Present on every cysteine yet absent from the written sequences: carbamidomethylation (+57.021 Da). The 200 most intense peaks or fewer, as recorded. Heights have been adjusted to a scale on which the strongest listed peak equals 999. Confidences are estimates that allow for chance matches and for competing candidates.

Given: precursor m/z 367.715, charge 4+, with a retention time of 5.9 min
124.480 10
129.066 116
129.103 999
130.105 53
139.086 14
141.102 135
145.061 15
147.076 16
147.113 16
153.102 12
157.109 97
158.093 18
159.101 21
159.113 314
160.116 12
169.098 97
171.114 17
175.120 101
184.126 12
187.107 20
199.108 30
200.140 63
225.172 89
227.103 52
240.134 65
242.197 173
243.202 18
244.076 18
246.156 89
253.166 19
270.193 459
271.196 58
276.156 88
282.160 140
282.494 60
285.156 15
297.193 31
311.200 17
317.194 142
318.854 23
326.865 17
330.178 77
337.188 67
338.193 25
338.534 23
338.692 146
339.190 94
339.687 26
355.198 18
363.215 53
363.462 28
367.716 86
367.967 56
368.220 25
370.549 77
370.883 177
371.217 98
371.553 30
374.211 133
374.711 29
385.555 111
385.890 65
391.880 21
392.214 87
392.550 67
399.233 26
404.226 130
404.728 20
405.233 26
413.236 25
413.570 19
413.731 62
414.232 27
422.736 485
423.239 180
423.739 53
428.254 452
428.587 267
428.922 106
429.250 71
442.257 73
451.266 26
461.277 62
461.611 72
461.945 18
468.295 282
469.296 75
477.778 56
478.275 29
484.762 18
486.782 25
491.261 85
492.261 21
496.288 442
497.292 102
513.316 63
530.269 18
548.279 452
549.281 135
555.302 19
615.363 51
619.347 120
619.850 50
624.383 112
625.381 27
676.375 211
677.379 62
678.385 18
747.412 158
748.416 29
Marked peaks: 141.102 is internal PA-CO, 145.061 is internal GS, 157.109 is y(1)-H2O, 158.093 is y(1)-NH3, 159.101 is y(3) 2+, 169.098 is internal PA, 175.120 is y(1), 184.126 is b(3) 2+, 199.108 is internal PE-CO, 200.140 is internal AK, 227.103 is internal PE, 240.134 is b(4)-NH3 2+, 242.197 is a(2), 243.202 is a(2) isotope, 246.156 is y(2), 253.166 is b(2)-NH3, 270.193 is b(2), 271.196 is b(2) isotope, 276.156 is y(11) 4+, 282.160 is y(9) 3+, 282.494 is y(9) 3+ isotope, 297.193 is internal KPA, 317.194 is y(3), 330.178 is y(7)-NH3 2+, 337.188 is internal PEK-H2O, 338.193 is internal PEK-H2O isotope, 338.692 is y(7) 2+, 339.190 is y(7) 2+ isotope, 355.198 is internal PEK, 363.215 is prec-H2O 4+, 363.462 is prec-NH3 4+, 367.716 is prec 4+, 367.967 is prec 4+ isotope, 368.220 is prec 4+ 2nd isotope, 374.211 is y(8) 2+, 374.711 is y(8) 2+ isotope, 404.226 is y(4), 413.731 is y(9)-H2O 2+, 414.232 is y(9)-H2O 2+ isotope, 422.736 is y(9) 2+, 423.239 is y(9) 2+ isotope, 423.739 is y(9) 2+ 2nd isotope, 468.295 is a(4), 469.296 is a(4) isotope, 477.778 is y(10)-H2O 2+, 486.782 is y(10) 2+, 491.261 is y(5), 492.261 is y(5) isotope, 496.288 is b(4), 497.292 is b(4) isotope, 530.269 is y(6)-H2O, 548.279 is y(6), 549.281 is y(6) isotope, 624.383 is b(5), 625.381 is b(5) isotope, 676.375 is y(7), 677.379 is y(7) isotope, 678.385 is y(7) 2nd isotope, 747.412 is y(8), 748.416 is y(8) isotope
Suggested sequence: RIPEKPAKGSSAAR
Assignment confidence: 99%
Other contenders: nothing close
Backbone bonds with an ion: 12 of 13
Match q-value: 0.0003
Observed mass: 1466.831 Da

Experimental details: Organism: Mus musculus. Experimental condition: material: testis lysate; time: 17-18 days postpartum; treatment: anti-DICER immunoprecipitation; extract: immunoprecipitate, on-bead trypsin digest. Enzyme used for proteolysis: trypsin. Measured on Q Exactive HF-X (HCD).